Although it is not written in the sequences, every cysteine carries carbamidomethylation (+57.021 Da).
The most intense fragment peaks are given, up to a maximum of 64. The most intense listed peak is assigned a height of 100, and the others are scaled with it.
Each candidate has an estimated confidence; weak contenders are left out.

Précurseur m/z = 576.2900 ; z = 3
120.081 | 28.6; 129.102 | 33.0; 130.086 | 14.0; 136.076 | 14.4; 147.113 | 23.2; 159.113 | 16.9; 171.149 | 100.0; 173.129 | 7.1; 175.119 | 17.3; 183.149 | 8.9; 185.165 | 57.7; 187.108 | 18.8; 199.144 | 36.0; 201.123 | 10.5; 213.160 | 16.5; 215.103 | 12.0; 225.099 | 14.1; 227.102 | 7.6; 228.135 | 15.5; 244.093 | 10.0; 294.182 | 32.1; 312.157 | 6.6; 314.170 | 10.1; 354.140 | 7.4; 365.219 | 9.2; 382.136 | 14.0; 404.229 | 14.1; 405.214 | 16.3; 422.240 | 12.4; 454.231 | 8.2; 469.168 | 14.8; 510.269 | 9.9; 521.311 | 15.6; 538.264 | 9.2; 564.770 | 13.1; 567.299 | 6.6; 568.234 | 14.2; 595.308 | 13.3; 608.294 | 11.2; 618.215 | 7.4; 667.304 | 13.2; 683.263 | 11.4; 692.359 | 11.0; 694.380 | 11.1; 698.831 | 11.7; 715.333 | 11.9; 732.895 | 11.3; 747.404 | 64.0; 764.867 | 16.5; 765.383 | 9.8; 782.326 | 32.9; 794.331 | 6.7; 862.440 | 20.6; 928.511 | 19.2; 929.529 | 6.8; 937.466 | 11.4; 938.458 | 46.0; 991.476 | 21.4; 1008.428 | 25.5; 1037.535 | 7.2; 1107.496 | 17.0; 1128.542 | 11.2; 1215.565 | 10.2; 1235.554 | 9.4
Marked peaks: 120.08 is immonium F | 129.10 is y1-H2O | 130.09 is y1-NH3 | 147.11 is y1 | 159.11 is int(VS-CO) | 171.15 is a2 | 187.11 is int(VS) | 199.14 is b2 | 215.10 is int(VD) | 225.10 is int(SH) | 227.10 is int(PE) | 228.14 is int(VQ) | 294.18 is y2 | 314.17 is int(VVD) | 354.14 is int(SHE) | 382.14 is int(HED) | 404.23 is y3-H2O | 405.21 is y3-NH3 | 422.24 is y3 | 454.23 is int(PEVQ) | 469.17 is int(SHED) | 521.31 is y4 | 564.77 is y9++ | 715.33 is y12++ | 747.40 is y6 | 764.87 is y13++ | 862.44 is y7 | 991.48 is y8 | 1128.54 is y9 | 1215.57 is y10
Best candidate: VVVDVSHEDPEVQFK (highly likely, 90%)
Modifications: none | Precursor error: -5.3 ppm | Intensity explained: 56% | Cleavages seen: 11 of 14 | Protein's organism: Homo sapiens

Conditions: The sample derives from Homo sapiens. Sample conditions: material: colon mucosa biopsy (sigmoid); clinical group: ulcerative colitis (non-inflamed tissue); method: nanoLC C18, Q Exactive Plus, positive DDA, label-free. Fragment ions were generated by HCD.